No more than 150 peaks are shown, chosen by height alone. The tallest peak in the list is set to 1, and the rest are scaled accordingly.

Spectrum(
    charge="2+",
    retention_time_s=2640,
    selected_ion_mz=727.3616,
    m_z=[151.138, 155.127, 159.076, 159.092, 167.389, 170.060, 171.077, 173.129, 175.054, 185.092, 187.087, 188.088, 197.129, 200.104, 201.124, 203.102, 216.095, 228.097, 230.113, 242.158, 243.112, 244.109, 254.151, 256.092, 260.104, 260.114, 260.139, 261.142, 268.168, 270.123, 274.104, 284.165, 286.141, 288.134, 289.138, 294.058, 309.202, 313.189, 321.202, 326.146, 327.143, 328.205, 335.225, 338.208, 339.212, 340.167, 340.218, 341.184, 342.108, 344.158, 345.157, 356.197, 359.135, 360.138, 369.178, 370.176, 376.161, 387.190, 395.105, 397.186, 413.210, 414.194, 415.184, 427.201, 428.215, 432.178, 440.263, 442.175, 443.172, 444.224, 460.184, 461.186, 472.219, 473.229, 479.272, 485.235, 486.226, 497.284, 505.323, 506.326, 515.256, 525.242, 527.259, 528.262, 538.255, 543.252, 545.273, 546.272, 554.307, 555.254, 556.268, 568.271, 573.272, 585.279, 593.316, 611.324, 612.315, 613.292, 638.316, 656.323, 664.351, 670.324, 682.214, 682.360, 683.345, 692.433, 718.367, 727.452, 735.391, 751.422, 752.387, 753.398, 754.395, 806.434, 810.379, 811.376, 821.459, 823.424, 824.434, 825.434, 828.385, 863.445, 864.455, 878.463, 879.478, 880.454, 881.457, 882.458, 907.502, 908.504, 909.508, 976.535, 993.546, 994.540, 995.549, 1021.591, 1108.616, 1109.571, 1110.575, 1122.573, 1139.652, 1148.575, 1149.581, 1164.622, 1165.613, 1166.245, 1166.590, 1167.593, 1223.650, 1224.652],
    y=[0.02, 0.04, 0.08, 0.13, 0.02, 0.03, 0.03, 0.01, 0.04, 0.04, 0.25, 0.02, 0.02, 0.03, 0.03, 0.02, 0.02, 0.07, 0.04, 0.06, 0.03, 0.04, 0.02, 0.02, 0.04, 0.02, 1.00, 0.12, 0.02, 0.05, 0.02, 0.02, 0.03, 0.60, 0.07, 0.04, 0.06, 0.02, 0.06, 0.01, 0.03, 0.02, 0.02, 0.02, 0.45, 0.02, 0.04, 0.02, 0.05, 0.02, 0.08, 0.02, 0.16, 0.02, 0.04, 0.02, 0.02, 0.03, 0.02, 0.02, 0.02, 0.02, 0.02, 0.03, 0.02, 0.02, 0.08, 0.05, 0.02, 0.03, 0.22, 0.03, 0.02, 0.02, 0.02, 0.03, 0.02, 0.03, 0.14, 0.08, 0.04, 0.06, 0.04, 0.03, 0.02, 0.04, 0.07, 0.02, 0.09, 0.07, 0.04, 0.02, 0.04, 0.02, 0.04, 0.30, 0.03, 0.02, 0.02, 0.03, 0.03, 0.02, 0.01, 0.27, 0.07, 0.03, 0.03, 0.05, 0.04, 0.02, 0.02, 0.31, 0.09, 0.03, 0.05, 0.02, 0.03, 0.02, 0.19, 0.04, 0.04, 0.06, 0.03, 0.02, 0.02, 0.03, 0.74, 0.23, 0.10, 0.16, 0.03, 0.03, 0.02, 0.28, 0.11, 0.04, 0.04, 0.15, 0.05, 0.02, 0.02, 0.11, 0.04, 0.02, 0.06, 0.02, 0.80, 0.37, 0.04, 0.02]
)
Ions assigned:
155.127	y_1 +K[Label:13C(6)15N(2)]
242.158	y_2 +S
339.212	y_3 +P
440.263	y_4 +T
497.284	y_5 +G
554.307	y_6 +G
611.324	y_7 +G
682.360	y_8 +A
753.398	y_9 +A
824.434	y_10 +A
881.457	y_11 +G
994.540	y_12 +L
1109.571	y_13 +D
1166.590	y_14 +G
288.134	b_2 +TW
345.157	b_3 +G
460.184	b_4 +D
573.272	b_5 +L
321.202	y_3-18
479.272	y_5-18
593.316	y_7-18
664.351	y_8-18
735.391	y_9-18
806.434	y_10-18
863.445	y_11-18
976.535	y_12-18
1148.575	y_14-18
270.123	b_2-18
327.143	b_3-18
442.175	b_4-18
555.254	b_5-18
260.139	a_2
545.273	a_5
159.076	int. GT
185.092	int. PS
200.104	int. GAA
244.109	int. WG
286.141	int. GDL
313.189	int. LGAA
359.135	int. WGD
472.219	int. WGDL
159.092	imm(W)
261.142	a_2+i
289.138	b_2+i
340.218	y_3+i
360.138	int. WGD+i
461.186	b_4+i
546.272	a_5+i
754.395	y_9+i
825.434	y_10+i
864.455	y_11-18+i
882.458	y_11+i
995.549	y_12+i
1110.575	y_13+i
1149.581	y_14-18+i
1167.593	y_14+i
Rank 1: TWGDLGAAAGGGTPSK[Label:13C(6)15N(2)], probability 99%
Modified residues: a heavy SILAC label on K16
Molecular formula: C56[13C]6H96N16[15N]2O22
Calculated monoisotopic mass: 1452.7089 Da
Error: -0.1 ppm
Intensity explained: 72%
Cleavages seen: 14 of 15
Protein match: cAMP-dependent protein kinase type II-beta regulatory subunit (PRKAR2B, P31323)
Location: 57-72
Measured neutral mass: 1452.709 Da

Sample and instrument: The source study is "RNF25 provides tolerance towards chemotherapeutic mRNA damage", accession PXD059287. Organism(s): Homo sapiens. Conditions of this sample: strain: HAP1; material: cells; dose: 5 µM; time: 4 hours; extract: diGly (ubiquitin remnant) peptide enrichment. The digestion used trypsin. These are HCD spectra acquired on Q Exactive Plus.